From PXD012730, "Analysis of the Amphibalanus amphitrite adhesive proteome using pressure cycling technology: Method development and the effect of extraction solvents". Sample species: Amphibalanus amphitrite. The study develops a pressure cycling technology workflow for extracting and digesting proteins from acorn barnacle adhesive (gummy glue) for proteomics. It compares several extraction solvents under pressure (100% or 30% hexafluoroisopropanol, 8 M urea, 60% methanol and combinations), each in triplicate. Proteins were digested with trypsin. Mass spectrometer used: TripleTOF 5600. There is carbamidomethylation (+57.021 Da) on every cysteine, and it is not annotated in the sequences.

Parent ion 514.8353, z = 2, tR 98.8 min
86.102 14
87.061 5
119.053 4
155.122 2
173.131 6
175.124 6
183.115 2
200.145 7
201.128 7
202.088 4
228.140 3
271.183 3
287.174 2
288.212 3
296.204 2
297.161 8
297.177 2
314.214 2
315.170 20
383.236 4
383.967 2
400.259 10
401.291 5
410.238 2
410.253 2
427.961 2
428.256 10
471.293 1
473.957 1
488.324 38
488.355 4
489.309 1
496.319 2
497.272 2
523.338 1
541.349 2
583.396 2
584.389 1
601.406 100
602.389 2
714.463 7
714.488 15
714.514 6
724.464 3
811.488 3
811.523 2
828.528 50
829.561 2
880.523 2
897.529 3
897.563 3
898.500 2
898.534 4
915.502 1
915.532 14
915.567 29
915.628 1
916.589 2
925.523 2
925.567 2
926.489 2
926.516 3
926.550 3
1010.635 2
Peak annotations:
y(1) 175.124
y(2) 288.212
y(3) 401.291
y(4) 488.324
y(5) 601.406
y(6) 714.488
y(7) 828.528
y(8) 915.567
b(2) 201.128
b(3) 315.170
b(4) 428.256
b(5) 541.349
y(2)-NH3 271.183
y(4)-NH3 471.293
y(5)-H2O 583.396
y(5)-NH3 584.389
y(7)-NH3 811.488
y(8)-H2O 897.563
y(8)-NH3 898.534
b(2)-H2O 183.115
b(3)-H2O 297.161
b(4)-H2O 410.238
b(5)-H2O 523.338
a(2) 173.131
a(3) 287.174
a(4) 400.259
internal-NI-CO 200.145
internal-SN 202.088
internal-NI 228.140
internal-ILS-H2O 296.204
internal-ILS 314.214
Interpretation: LSNILSLLR
Confidence: confident
Elemental formula: C46H85N13O13
Bond coverage: 8 of 8
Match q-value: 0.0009
Species: Amphibalanus amphitrite
Observed mass: 1027.656 Da
Order not shown by the fragments: none